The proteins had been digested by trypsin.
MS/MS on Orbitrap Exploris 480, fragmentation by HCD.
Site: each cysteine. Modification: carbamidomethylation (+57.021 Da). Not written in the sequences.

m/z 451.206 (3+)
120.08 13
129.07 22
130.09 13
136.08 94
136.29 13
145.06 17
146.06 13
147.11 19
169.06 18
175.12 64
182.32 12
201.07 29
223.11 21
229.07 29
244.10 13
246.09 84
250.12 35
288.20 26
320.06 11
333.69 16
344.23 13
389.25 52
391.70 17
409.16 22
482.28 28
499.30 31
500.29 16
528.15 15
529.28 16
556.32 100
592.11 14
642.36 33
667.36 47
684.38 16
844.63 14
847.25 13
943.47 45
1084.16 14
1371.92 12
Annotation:
175.12	y1+
288.20	y2+
499.30	y4+
556.32	y5+
684.38	y6+
943.47	y9+
246.09	b2+
409.16	b3+
482.28	y4-NH3+
667.36	y6-NH3+
333.69	y6-H2O++
391.70	y7-NH3++
229.07	b2-NH3+
145.06	internal SG
244.10	internal DQ
136.08	immonium Y
Call: MNYSGDQGQT[-18.0106]IR
Confidence in the match: 0.50